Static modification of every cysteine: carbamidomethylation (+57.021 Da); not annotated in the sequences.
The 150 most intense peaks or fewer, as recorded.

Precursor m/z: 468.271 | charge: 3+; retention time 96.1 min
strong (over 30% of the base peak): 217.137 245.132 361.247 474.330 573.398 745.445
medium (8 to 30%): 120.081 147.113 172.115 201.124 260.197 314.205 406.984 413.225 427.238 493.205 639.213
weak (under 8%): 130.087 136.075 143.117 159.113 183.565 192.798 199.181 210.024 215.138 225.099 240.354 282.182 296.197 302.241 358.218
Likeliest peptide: MIISVNGDVITIK - 0.99
Modifications: none
Molecular formula: C62H111N15O19S
Calculated mass: 1401.7901 Da
Matched intensity: 77%
Bonds covered: 8 of 12
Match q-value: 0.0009
Protein's organism: Homo sapiens
Observed mass: 1401.791 Da
Peptide ends: one end was not made by the enzyme
Residues whose order the peaks leave open: M1-I2, S4-N6, G7-D8
Identified fragments: 130.087 y1-NH3 | 147.113 y1 | 201.124 IS internal | 215.138 IT internal | 217.137 a2 | 245.132 b2 | 260.197 y2 | 296.197 IIS-H2O internal | 314.205 IIS internal | 358.218 b3 | 361.247 y3 | 427.238 b4-H2O | 474.330 y4 | 573.398 y5 | 745.445 y7

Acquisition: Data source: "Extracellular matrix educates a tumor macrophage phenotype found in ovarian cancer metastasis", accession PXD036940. The sample was prepared from Homo sapiens. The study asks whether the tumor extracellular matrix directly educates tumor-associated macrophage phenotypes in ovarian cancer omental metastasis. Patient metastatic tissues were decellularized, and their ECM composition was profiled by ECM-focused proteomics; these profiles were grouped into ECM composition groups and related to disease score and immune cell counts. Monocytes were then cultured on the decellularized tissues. Sample details: clinical group: ovarian cancer metastasis; extract: ECM enrichment, urea solubilization, trypsin digest. Proteins were proteolysed with trypsin. Mass spectrometer used: Q Exactive.